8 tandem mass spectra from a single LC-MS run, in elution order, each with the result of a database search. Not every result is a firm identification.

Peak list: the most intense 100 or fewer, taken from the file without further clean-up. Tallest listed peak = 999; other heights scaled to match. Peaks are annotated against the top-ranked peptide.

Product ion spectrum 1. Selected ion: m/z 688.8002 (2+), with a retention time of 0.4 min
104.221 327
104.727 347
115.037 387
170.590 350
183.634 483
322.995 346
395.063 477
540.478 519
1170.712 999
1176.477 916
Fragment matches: none made
Peptide candidates: none found

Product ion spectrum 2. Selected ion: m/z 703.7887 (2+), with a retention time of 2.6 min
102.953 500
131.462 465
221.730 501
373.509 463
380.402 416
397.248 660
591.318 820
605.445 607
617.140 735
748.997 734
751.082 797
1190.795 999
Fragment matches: none made
Peptide candidates: {"C[Carbamidomethyl]EESC[Carbamidomethyl]TNELHK": 0.35}

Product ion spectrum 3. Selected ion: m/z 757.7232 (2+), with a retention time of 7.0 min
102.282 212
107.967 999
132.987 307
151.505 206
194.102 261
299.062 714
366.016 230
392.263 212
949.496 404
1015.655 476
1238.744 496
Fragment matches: none made
Peptide candidates: none found

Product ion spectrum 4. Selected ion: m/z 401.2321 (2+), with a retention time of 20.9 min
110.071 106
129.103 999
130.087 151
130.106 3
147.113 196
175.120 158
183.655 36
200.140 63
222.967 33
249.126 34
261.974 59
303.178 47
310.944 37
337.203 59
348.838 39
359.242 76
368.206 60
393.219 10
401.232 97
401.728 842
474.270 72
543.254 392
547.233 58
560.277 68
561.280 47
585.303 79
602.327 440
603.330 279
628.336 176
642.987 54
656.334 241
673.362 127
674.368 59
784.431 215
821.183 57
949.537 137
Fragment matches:
ion	m/z
y1	175.120
b2	200.140
y3	359.242
prec 2+	401.232
y4	474.270
y5-NH3	585.303
y5	602.327
y5 isotope	603.330
Peptide candidates: {"AKQDLAR": 0.75}

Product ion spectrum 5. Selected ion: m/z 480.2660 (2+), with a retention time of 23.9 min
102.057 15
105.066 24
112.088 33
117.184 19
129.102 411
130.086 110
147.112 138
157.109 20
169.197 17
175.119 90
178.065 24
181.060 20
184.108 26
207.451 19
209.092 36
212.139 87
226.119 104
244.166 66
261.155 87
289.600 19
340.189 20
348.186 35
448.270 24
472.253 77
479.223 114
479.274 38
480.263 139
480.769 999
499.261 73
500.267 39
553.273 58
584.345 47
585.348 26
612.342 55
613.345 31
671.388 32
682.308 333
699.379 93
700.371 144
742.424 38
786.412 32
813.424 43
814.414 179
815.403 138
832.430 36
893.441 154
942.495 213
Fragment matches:
ion	m/z
immonium R-NH3	112.088
y1-H2O	129.102
y1-NH3	130.086
y1	147.112
y2	261.155
y3	348.186
prec 2+	480.263
b4	499.261
b4 isotope	500.267
b5	612.342
b5 isotope	613.345
b6	699.379
b7	813.424
Peptide candidates: {"RVENLSNK": 0.80}

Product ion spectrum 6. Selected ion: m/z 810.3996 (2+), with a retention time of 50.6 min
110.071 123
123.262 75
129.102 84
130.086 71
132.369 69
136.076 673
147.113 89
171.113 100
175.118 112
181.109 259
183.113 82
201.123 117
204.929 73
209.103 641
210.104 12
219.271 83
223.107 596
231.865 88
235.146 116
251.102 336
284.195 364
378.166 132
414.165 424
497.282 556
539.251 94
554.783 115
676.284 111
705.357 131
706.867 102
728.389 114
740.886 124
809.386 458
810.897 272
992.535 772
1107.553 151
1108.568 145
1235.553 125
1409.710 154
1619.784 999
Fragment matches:
ion	m/z
y1-H2O	129.102
y1-NH3	130.086
immonium Y	136.076
y1	147.113
a2	223.107
b2	251.102
int(YVD)	378.166
b3	414.165
y8	992.535
prec	1619.784
Peptide candidates: {"SYYVDPYKETNIK": 0.85}
Matched intensity: 46%; Backbone bonds with an ion: 4 of 12; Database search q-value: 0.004

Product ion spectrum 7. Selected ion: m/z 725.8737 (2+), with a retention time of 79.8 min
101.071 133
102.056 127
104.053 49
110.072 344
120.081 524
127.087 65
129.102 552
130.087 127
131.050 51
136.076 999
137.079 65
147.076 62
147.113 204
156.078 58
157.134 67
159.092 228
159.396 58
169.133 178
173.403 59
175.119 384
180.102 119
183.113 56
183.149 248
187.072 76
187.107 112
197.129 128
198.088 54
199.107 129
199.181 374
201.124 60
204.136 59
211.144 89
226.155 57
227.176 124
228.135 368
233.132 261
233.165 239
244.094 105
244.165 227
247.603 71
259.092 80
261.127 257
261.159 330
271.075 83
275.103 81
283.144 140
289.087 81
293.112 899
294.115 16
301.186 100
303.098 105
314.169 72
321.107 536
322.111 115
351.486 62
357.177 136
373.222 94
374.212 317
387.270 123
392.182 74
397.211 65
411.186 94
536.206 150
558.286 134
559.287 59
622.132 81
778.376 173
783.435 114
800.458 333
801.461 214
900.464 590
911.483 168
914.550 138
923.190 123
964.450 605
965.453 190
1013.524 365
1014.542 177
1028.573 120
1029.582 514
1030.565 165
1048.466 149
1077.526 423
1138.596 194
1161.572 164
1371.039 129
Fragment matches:
ion	m/z
immonium E	102.056
immonium M	104.053
immonium W	159.092
y1	175.119
a2	199.181
b2	227.176
b3	374.212
y3	387.270
y6	778.376
y7	964.450
y7 isotope	965.453
y8	1077.526
Peptide candidates: {"ILM[Oxidation]IWM[Oxidation]EDLVR": 0.75}

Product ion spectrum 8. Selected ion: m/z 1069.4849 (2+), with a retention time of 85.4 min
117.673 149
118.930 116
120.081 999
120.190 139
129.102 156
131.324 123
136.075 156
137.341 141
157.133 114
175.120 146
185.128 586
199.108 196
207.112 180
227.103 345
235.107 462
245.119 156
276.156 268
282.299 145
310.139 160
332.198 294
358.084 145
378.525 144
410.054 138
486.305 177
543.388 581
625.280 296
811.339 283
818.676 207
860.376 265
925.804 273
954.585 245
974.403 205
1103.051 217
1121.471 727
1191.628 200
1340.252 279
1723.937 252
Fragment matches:
ion	m/z
immonium F	120.081
y1-H2O	129.102
immonium Y	136.075
a2	157.133
b2	185.128
int(PE-CO)	199.108
int(FS-CO)	207.112
int(PE)	227.103
int(FS)	235.107
y2	276.156
b3	332.198
y5	625.280
y7	811.339
y15 2+	860.376
y8	974.403
y9	1121.471
Peptide candidates: {"IAFSPETAAEFYADYADEK": 0.90}
Matched intensity: 57%; Backbone bonds with an ion: 8 of 18; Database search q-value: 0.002

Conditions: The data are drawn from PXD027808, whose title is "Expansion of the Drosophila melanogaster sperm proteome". Sample from Drosophila melanogaster. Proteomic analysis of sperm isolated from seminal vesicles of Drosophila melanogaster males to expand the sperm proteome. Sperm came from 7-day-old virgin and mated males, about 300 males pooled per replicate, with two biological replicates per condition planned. Sperm in LDS buffer with reducing agent, 1D SDS-PAGE, in-gel trypsin digestion; nano C18 EASY-spray column, 120 min acetonitrile gradient; Q Exactive, data-dependent Top 20 MS/MS. Conditions of this sample: strain: w1118; material: sperm from seminal vesicles; time: 7 days old; medium: cornmeal medium. The digesting enzyme was trypsin. Source instrument: Q Exactive.